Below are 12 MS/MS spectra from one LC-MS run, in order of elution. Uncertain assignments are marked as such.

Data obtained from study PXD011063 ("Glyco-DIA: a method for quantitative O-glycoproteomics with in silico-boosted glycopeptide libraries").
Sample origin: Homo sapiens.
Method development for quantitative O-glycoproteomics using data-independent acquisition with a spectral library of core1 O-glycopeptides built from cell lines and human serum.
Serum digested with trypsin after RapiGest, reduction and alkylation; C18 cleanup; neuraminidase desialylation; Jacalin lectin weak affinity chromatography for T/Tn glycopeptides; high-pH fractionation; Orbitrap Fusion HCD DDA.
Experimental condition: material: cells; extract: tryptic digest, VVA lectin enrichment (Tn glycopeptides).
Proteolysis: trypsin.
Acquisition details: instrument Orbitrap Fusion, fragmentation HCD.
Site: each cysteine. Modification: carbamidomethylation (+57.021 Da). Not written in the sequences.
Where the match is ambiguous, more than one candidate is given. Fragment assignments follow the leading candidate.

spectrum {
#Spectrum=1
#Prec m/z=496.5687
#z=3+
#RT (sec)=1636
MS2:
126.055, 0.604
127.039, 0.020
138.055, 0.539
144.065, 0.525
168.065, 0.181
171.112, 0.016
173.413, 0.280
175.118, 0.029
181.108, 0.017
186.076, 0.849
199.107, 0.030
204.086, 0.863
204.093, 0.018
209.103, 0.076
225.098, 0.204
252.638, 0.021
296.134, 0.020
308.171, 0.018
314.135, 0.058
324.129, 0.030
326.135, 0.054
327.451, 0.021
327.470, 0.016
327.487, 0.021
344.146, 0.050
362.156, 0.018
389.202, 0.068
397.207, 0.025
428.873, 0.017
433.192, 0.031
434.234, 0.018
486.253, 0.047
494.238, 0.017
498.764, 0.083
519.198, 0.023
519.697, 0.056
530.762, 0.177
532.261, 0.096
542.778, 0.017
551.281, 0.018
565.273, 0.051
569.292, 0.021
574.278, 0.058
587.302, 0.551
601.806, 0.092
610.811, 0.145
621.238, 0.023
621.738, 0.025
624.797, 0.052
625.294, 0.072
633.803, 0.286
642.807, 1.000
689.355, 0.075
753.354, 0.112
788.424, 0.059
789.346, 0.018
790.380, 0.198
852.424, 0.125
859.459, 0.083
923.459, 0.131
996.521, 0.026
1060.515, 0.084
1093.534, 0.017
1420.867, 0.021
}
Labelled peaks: 138.055 [HexNAc fragment], 144.065 [HexNAc fragment], 168.065 [HexNAc-2H2O], 171.112 [internal AV], 175.118 [y1+], 181.108 [internal HA-CO], 186.076 [HexNAc-H2O], 204.086 [HexNAc], 209.103 [internal HA], 225.098 [b2+], 296.134 [internal SHA], 308.171 [internal HAV], 344.146 [b3-H2O+], 362.156 [b3+], 428.873 [Y0+++], 433.192 [b4+], 494.238 [y4+], 498.764 [y10-CH4SO++], 530.762 [y10++], 532.261 [b5+], 565.273 [y5+], 574.278 [y11++], 642.807 [Y0++], 689.355 [y7-CH4SO+], 753.354 [y7+], 788.424 [y8-CH4SO+], 852.424 [y8+], 859.459 [y9-CH4SO+], 923.459 [y9+], 996.521 [y10-CH4SO+], 1060.515 [y10+]
Possible identities:
1. HSHAVSTAAM(ox)TR, carrying O-linked sugar of composition HexNAc1 (+203.079 Da) at an undetermined site	90%
Measured neutral mass: 1486.684 Da

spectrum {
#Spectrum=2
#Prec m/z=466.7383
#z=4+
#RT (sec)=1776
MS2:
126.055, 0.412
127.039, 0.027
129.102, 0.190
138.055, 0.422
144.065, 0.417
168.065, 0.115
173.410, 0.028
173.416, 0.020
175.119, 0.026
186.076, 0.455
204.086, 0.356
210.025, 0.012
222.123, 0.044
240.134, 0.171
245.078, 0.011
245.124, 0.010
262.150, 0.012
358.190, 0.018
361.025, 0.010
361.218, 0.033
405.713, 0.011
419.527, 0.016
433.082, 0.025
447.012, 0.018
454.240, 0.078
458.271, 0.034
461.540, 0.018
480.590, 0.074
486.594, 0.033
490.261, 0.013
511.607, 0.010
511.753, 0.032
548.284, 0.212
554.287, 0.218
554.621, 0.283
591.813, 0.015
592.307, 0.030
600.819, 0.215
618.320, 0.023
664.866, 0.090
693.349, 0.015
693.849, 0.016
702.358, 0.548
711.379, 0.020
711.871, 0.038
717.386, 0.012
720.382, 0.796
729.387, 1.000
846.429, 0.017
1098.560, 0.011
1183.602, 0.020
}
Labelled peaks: 138.055 [HexNAc fragment], 144.065 [HexNAc fragment], 168.065 [HexNAc-2H2O], 175.119 [y1+], 186.076 [HexNAc-H2O], 204.086 [HexNAc], 240.134 [b2-H2O+], 245.124 [y2-NH3+], 262.150 [y2+], 361.218 [y3+], 486.594 [Y0+++], 490.261 [y4+], 554.287 [Y1+++], 554.621 [Y1+++ 13C], 591.813 [y10-H2O++], 592.307 [y10-NH3++], 600.819 [y10++], 618.320 [y5+], 664.866 [y11++], 711.379 [internal PTREVQ], 717.386 [y6+], 729.387 [Y0++], 846.429 [y7+], 1183.602 [y10-NH3+]
Possible identities:
1. EKPTREVQEVSR plus O-linked sugar of composition HexNAc2 (+406.159 Da), site not determined	90%
Measured neutral mass: 1862.924 Da

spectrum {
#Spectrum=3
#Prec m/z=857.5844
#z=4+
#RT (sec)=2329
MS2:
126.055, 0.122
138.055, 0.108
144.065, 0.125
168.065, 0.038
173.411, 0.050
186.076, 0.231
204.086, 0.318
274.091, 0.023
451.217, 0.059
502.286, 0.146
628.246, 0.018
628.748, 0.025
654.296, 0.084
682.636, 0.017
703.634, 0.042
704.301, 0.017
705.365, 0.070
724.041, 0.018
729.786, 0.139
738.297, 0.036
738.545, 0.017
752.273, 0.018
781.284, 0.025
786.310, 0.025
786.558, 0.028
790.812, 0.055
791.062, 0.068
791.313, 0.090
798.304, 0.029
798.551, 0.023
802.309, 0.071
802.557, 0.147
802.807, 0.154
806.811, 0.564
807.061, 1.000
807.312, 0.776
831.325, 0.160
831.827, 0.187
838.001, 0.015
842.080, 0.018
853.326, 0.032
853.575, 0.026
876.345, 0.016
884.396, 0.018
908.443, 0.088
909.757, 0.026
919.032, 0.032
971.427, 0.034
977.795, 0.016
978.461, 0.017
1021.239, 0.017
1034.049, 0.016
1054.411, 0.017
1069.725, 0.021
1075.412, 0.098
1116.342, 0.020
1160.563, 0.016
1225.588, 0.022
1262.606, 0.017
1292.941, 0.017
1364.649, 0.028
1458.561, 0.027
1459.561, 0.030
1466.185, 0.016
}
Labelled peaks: no assignments
Possible identities: not identified
Measured neutral mass: 3426.308 Da

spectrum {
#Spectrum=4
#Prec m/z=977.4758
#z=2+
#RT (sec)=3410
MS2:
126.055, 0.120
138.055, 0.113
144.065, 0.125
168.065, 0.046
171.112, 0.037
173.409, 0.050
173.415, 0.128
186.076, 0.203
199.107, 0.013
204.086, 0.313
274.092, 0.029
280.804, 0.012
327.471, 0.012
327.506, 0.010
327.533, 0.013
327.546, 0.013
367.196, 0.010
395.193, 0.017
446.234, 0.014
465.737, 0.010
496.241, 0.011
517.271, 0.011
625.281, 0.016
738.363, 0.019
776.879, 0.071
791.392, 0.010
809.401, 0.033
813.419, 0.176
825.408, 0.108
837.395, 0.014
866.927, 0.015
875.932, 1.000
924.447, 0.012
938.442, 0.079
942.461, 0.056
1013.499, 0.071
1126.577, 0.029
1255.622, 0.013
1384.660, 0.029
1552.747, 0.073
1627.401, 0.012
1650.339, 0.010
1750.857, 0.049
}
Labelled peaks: 138.055 [HexNAc fragment], 144.065 [HexNAc fragment], 168.065 [HexNAc-2H2O], 171.112 [a2+], 186.076 [HexNAc-H2O], 199.107 [b2+], 204.086 [HexNAc], 367.196 [b4+], 395.193 [internal PPAE], 446.234 [y5+], 496.241 [b5+], 517.271 [y6+], 625.281 [b6+], 738.363 [b7+], 776.879 [y16++], 791.392 [b8-H2O+], 809.401 [b8+], 813.419 [y9+], 825.408 [y17++], 875.932 [Y0++], 924.447 [y10-H2O+], 938.442 [b9+], 942.461 [y10+], 1013.499 [y11+], 1126.577 [y12+], 1255.622 [y13+], 1384.660 [y14+], 1552.747 [y16+], 1750.857 [Y0+]
Possible identities:
1. T(O-HexNAc1)PPAEELAEPQAAGGGQK	90%
PTMs: O-linked sugar of composition HexNAc1 on T1 | Measured neutral mass: 1952.937 Da | Order not fixed by the main ion series: P3-A4, P10-A12, G14-K18

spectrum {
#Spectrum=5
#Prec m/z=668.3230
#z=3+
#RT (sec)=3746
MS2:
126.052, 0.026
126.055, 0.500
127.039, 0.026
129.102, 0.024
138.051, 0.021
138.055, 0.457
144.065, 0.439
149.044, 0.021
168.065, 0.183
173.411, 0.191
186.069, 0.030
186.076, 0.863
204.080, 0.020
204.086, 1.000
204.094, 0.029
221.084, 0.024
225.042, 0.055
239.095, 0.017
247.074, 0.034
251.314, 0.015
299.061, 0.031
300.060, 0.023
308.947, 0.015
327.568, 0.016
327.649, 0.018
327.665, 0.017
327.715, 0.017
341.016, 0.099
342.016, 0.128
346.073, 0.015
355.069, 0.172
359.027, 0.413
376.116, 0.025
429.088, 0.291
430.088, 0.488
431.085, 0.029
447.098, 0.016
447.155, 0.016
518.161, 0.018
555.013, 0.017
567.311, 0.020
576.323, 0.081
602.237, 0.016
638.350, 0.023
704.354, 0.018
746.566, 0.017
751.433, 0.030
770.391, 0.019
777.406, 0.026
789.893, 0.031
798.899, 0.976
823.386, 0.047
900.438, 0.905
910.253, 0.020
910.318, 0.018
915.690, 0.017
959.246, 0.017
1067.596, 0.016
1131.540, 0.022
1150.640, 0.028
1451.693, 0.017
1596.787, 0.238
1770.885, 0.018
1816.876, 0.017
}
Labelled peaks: 129.102 [y1-H2O+], 138.055 [HexNAc fragment], 144.065 [HexNAc fragment], 168.065 [HexNAc-2H2O], 186.076 [HexNAc-H2O], 204.086 [HexNAc], 247.074 [b2+], 376.116 [b3+], 447.155 [b4+], 567.311 [y4+], 638.350 [y5+], 751.433 [y6+], 798.899 [Y0++], 900.438 [Y1++], 1150.640 [y10+], 1596.787 [Y0+]
Possible identities:
1. MDEAS(O-HexNAc2)AQLLAYKEK	90%
PTMs: O-linked sugar of composition HexNAc2 on S5 | Measured neutral mass: 2001.947 Da | Order not fixed by the main ion series: M1-D2, S5-L8, Y11-K14

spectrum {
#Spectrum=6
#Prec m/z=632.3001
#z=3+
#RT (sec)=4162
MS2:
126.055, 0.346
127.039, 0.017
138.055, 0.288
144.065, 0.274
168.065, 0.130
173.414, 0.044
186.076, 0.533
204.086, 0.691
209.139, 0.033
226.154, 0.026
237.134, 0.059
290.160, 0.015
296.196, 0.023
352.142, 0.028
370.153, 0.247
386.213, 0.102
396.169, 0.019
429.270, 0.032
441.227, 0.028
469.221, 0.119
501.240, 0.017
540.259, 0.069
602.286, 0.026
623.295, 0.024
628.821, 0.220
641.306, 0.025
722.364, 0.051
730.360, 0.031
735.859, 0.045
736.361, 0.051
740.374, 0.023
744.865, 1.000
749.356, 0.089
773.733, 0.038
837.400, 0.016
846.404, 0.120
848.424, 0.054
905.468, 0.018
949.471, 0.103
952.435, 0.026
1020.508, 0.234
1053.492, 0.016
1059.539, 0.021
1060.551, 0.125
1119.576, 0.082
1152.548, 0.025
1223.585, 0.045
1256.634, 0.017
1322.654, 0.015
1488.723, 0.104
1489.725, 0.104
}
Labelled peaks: 138.055 [HexNAc fragment], 144.065 [HexNAc fragment], 168.065 [HexNAc-2H2O], 186.076 [HexNAc-H2O], 204.086 [HexNAc], 209.139 [internal HV-CO], 237.134 [internal HV], 352.142 [b3-H2O+], 370.153 [b3+], 386.213 [y4+], 441.227 [a4+], 469.221 [b4+], 501.240 [y5+], 540.259 [b5+], 602.286 [y6+], 623.295 [b6-H2O+], 628.821 [y12++], 641.306 [b6+], 722.364 [b7-H2O+], 740.374 [b7+], 744.865 [Y0++], 749.356 [y7+], 846.404 [Y1++], 848.424 [y8+], 949.471 [y9+], 1020.508 [y10+], 1119.576 [y11+], 1256.634 [y12+], 1488.723 [Y0+], 1489.725 [Y0+ 13C]
Possible identities:
1. TMHVATVFTDGGPR with O-linked sugar of composition HexNAc2 (+406.159 Da) (unlocalised)	90%
Measured neutral mass: 1893.878 Da

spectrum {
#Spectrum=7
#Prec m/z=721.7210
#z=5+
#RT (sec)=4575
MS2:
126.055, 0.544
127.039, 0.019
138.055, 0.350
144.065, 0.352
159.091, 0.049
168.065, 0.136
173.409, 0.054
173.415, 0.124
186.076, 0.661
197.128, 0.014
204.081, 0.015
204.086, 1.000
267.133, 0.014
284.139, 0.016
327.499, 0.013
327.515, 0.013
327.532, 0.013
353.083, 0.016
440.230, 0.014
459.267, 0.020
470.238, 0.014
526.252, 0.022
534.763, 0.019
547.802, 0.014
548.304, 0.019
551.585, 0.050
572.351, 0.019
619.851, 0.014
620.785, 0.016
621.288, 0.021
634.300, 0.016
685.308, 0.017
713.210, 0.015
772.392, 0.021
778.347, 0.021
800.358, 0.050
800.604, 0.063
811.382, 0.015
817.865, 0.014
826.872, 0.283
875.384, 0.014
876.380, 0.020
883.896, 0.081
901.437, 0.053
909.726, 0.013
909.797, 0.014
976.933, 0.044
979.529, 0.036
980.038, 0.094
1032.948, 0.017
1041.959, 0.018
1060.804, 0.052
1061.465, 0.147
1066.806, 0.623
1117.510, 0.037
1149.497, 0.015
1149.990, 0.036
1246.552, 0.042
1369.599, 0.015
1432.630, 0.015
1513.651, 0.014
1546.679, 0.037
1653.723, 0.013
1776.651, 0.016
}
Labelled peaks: 138.055 [HexNAc fragment], 144.065 [HexNAc fragment], 159.091 [imm. W], 168.065 [HexNAc-2H2O], 186.076 [HexNAc-H2O], 204.086 [HexNAc], 284.139 [internal PW], 440.230 [y3+], 470.238 [y7++], 526.252 [y8-NH3++], 534.763 [y8++], 551.585 [y13+++], 620.785 [y10++], 621.288 [y10++ 13C], 685.308 [y11++], 772.392 [b7+], 778.347 [y12++], 800.358 [Y0++++], 800.604 [Y0++++ 13C], 811.382 [y6+], 817.865 [y13-H2O++], 826.872 [y13++], 875.384 [y14-NH3++], 883.896 [y14++], 901.437 [b8+], 976.933 [y15++], 1032.948 [y16-NH3++], 1066.806 [Y0+++], 1117.510 [b10+], 1149.497 [y18++], 1149.990 [y18++ 13C], 1246.552 [b11+], 1369.599 [y11+], 1432.630 [b12+], 1546.679 [b13+]
Possible identities:
1. GREQSTLESEEWNPWEGDEKNEQQHR + O-linked sugar of composition HexNAc2 (+406.159 Da) (site open)	90%
Measured neutral mass: 3603.569 Da

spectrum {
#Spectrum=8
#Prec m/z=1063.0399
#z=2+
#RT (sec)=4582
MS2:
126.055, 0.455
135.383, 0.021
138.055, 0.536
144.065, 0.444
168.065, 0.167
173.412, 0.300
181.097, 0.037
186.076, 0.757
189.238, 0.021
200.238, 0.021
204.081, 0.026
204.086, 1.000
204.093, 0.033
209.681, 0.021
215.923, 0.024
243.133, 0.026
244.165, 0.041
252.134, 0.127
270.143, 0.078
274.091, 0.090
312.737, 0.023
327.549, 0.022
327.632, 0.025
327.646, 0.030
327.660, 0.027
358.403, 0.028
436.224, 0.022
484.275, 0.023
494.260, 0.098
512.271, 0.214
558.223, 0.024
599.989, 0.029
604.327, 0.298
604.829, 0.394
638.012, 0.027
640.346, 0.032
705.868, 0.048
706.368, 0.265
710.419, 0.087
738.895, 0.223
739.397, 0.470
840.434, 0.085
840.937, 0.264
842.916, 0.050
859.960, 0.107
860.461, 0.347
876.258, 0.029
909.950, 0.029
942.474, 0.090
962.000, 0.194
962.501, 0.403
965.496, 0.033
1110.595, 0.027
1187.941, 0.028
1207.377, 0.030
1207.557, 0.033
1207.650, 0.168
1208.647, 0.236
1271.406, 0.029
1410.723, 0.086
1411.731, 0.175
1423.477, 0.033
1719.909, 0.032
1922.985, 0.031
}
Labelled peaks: no assignments
Possible identities: unidentified
Measured neutral mass: 2124.065 Da

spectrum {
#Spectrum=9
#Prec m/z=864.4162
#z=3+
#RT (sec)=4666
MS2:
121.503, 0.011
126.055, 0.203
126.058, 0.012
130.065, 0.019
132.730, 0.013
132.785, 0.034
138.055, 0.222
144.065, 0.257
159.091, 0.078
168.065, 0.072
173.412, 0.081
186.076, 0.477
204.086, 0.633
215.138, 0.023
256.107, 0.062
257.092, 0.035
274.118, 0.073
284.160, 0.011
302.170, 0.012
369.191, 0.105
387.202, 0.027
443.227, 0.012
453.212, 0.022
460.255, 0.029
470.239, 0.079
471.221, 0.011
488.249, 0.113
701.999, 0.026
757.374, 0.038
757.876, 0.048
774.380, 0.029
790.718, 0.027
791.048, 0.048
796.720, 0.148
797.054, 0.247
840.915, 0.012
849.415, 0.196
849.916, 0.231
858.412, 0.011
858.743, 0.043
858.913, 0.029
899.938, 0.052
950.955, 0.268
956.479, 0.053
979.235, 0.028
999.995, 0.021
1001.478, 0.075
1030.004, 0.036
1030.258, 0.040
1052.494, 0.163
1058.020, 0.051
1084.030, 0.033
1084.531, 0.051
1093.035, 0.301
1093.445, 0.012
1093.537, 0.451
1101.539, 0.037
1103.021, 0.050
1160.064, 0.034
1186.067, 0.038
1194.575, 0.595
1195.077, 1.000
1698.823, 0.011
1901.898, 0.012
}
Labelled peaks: no assignments
Possible identities: not identified
Measured neutral mass: 2590.227 Da

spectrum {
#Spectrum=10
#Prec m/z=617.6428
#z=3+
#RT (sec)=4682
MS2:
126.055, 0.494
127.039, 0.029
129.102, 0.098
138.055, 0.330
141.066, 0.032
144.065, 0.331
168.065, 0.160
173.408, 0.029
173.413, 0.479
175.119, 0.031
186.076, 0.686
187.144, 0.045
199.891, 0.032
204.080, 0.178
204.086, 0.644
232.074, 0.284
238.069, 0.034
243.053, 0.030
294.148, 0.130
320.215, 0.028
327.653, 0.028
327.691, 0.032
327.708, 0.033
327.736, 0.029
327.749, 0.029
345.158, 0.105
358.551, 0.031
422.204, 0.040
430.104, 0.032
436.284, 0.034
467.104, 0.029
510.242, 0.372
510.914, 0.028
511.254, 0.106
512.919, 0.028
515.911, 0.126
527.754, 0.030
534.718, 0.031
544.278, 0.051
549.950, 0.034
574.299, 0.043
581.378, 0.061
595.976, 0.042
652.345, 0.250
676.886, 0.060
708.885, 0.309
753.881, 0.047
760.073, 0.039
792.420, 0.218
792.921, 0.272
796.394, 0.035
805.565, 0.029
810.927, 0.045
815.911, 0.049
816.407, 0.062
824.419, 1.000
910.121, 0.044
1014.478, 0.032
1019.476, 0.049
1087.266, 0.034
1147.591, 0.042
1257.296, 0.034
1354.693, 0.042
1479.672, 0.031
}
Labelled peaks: 129.102 [y1-H2O+], 138.055 [HexNAc fragment], 144.065 [HexNAc fragment], 168.065 [HexNAc-2H2O], 186.076 [HexNAc-H2O], 204.080 [a2+], 204.086 [HexNAc], 232.074 [b2+], 294.148 [y2+], 345.158 [b3+], 422.204 [y3+], 549.950 [Y0+++], 574.299 [y9++], 652.345 [y11++], 676.886 [y12-CH4SO++], 708.885 [y12++], 824.419 [Y0++], 1014.478 [b9+], 1147.591 [y9+], 1354.693 [b12+]
Possible identities:
1. CAIGVT(O-HexNAc1)HFQLVQM(ox)K	90%
PTMs: O-linked sugar of composition HexNAc1 on T6 and oxidation on M13 | Measured neutral mass: 1849.907 Da | Order not fixed by the main ion series: C1-A2, G4-V5, T6-Q9, L10-V11, M13-K14

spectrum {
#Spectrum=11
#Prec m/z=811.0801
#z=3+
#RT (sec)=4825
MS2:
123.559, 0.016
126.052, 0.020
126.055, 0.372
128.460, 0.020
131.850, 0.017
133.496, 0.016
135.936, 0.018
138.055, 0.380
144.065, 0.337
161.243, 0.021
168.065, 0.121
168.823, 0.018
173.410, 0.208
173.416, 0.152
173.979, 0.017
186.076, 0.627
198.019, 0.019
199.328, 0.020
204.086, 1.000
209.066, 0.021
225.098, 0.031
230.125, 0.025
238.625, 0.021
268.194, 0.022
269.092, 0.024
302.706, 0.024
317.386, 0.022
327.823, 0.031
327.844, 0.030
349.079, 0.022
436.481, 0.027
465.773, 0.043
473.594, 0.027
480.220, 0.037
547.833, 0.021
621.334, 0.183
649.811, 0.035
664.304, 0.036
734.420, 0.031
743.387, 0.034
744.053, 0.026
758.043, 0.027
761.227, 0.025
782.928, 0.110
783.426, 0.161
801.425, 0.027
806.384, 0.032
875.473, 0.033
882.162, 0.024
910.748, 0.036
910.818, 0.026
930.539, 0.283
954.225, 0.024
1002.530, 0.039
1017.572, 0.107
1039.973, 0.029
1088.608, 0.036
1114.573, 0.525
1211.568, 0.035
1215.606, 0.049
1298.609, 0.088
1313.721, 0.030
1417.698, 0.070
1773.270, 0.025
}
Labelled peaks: 138.055 [HexNAc fragment], 144.065 [HexNAc fragment], 168.065 [HexNAc-2H2O], 186.076 [HexNAc-H2O], 204.086 [HexNAc], 225.098 [b2+], 465.773 [y8++], 480.220 [b5+], 621.334 [y5+], 649.811 [b14++], 664.304 [b7+], 734.420 [y6+], 743.387 [Y0+++], 782.928 [y15++], 783.426 [y15++ 13C], 930.539 [y8+], 1002.530 [y20++], 1017.572 [y9+], 1088.608 [y10+], 1114.573 [Y0++], 1211.568 [b13+], 1298.609 [b14+], 1313.721 [y12+]
Possible identities:
1. SHPASPSPPGPQASPVLPVSYR with O-linked sugar of composition HexNAc1 (+203.079 Da) (unlocalised)	90%
Measured neutral mass: 2430.218 Da

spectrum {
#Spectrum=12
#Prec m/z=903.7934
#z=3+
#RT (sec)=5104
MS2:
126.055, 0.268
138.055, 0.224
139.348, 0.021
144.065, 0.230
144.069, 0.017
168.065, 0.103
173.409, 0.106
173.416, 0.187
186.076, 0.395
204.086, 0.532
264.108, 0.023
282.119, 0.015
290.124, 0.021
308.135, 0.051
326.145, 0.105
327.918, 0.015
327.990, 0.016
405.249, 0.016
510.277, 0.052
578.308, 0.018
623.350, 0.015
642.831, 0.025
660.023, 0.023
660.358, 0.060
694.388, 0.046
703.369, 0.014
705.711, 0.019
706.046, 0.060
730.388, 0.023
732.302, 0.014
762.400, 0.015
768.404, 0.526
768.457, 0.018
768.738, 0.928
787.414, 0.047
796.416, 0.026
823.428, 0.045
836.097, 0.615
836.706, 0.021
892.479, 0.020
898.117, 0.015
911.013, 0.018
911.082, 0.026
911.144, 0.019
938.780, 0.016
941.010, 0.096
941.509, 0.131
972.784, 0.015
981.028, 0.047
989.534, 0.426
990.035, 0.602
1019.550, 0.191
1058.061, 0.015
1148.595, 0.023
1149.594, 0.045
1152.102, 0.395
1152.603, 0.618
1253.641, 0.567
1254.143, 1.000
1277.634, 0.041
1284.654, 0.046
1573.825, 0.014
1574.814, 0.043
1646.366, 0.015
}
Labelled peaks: 138.055 [HexNAc fragment], 144.065 [HexNAc fragment], 168.065 [HexNAc-2H2O], 186.076 [HexNAc-H2O], 204.086 [HexNAc], 308.135 [b3-H2O+], 326.145 [b3+], 405.249 [internal PPPL], 578.308 [b11++], 623.350 [y5+], 642.831 [b12++], 660.023 [y18+++], 694.388 [y6+], 703.369 [y12++], 705.711 [y19+++], 730.388 [b7+], 768.404 [Y0+++], 768.738 [Y0+++ 13C], 787.414 [y14++], 796.416 [b15-H2O++], 823.428 [y7+], 836.097 [Y1+++], 892.479 [y16++], 941.010 [y17++], 941.509 [y17++ 13C], 981.028 [y18-NH3++], 989.534 [y18++], 990.035 [y18++ 13C], 1019.550 [y9+], 1058.061 [y19++], 1148.595 [y10+], 1152.102 [Y0++], 1152.603 [Y0++ 13C], 1253.641 [Y1++], 1254.143 [Y1++ 13C], 1277.634 [y11+], 1284.654 [b12+], 1573.825 [y14+]
Possible identities:
1. STHPPPLPAKEEPVEALTFSR plus O-linked sugar of composition HexNAc2 (+406.159 Da), site not determined	90%
Measured neutral mass: 2708.358 Da